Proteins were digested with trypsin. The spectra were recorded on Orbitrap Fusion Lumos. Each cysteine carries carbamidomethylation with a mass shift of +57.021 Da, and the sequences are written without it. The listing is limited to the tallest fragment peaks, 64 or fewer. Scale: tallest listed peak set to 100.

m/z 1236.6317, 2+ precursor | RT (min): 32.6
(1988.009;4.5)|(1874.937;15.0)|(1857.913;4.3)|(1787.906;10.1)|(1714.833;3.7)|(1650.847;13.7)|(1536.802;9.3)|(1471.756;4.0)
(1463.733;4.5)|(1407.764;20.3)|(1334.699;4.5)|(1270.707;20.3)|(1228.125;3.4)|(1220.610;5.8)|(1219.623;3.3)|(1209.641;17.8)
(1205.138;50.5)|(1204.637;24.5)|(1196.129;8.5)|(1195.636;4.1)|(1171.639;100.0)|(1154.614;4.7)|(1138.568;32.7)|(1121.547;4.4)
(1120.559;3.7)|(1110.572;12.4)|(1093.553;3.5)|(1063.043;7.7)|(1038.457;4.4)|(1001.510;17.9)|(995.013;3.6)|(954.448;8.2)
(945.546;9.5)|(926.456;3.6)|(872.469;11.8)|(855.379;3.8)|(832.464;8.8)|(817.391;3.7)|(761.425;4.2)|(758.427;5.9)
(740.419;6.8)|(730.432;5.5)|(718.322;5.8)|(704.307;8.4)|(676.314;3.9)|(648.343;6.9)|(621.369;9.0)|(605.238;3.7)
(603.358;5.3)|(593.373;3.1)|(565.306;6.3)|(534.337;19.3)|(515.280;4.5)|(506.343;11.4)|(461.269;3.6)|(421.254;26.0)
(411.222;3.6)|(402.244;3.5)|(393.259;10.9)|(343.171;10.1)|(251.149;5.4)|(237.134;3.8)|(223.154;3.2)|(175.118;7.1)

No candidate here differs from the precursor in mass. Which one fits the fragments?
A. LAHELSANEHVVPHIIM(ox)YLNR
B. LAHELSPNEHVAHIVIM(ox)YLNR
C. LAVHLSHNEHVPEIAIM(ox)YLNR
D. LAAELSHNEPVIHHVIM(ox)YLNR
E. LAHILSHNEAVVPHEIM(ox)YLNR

(C)

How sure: firm
Labelled peaks: y1 (175.118); a4 (393.259); y3 (402.244); int. PEIA (411.222); b4 (421.254); a5 (506.343); b5 (534.337); y4 (565.306); a6 (593.373); b6-H2O (603.358); b6 (621.369); y5-CH4SO (648.343); a7 (730.432); b7-H2O (740.419); b7 (758.427); y6-CH4SO (761.425); y7-CH4SO (832.464); b8 (872.469); y15++ (926.456); y8-CH4SO (945.546); b9 (1001.510); a10 (1110.572); b10-H2O (1120.559); b10-NH3 (1121.547); b10 (1138.568); y10-CH4SO (1171.639); precursor-CH4SO++ (1204.637); precursor-CH4SO++ 13C (1205.138); b11-H2O (1219.623); b11-NH3 (1220.610); precursor-NH3++ (1228.125); y11-CH4SO (1270.707); b12 (1334.699); y12-CH4SO (1407.764); b13 (1463.733); y12 (1471.756); y13-CH4SO (1536.802); y14-CH4SO (1650.847); y15-CH4SO (1787.906); y16-CH4SO (1874.937)